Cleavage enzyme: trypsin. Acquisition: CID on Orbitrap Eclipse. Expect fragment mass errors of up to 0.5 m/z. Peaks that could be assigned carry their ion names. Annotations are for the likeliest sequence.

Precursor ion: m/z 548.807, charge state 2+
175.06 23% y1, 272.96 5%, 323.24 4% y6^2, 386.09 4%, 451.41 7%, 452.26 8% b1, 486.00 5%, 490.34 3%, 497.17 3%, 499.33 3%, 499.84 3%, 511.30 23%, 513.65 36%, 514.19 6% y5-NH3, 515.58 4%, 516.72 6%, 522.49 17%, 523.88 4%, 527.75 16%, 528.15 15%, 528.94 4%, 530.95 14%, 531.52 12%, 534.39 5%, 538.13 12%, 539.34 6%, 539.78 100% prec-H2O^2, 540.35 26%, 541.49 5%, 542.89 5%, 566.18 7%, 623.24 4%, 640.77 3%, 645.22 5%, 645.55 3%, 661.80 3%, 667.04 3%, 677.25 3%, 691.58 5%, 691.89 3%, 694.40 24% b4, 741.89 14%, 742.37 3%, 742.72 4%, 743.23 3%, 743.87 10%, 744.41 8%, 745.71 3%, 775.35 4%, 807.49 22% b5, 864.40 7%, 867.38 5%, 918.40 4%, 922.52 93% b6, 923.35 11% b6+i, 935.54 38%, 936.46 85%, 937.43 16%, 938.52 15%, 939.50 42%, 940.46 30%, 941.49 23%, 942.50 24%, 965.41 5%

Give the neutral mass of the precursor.
With 1.00728 as the proton mass, (m/z − 1.00728) × 2 = 1095.599 Da.

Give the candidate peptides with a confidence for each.
(tmtpro)-FNGALDR [high, 99%]